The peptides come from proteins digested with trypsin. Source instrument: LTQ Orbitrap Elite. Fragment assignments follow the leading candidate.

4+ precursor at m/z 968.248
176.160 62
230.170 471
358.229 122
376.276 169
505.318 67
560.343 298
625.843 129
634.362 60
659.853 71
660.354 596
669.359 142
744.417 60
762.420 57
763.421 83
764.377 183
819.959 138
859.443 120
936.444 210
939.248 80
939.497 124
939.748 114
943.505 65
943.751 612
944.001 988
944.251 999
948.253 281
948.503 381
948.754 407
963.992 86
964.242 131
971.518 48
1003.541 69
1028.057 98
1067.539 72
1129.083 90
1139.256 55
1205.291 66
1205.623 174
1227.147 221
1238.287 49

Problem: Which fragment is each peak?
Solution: 230.17 whole tag | 358.23 b1 | 376.28 y1 | 505.32 y2 | 560.34 y5++ | 625.84 b7++ | 634.36 y3 | 660.35 b8-H3PO4++ | 762.42 y4 | 763.42 y8++ | 764.38 b5 | 819.96 y9++ | 859.44 b12-H3PO4++ | 943.75 parent-H3PO4++++ | 944.00 parent-H3PO4++++ isotope | 944.25 parent-H3PO4++++ 2nd isotope | 963.99 parent-NH3++++ | 964.24 parent-NH3++++ isotope | 971.52 y12++ | 1028.06 y13++ | 1067.54 b16-H3PO4++ | 1129.08 y15++ | 1205.62 b18-H3PO4++ | 1227.15 y17++

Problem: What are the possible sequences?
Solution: (+229.16)-QGFSDK(+229.16)ES(+79.97)PVSDLTSDLYQDK(+229.16)QEEK(+229.16)
Chance of being right: 95%
Also possible: none

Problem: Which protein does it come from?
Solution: Microtubule-associated protein 1B (Map1b, P15205), residues 1429 to 1453.

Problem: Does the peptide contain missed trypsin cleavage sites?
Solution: 2 left uncut: after K6 and K21.

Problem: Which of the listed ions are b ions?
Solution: b1, b5 and b7.

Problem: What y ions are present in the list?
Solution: y1, y2, y3, y4, y5, y8, y9, y12, y13, y15 and y17.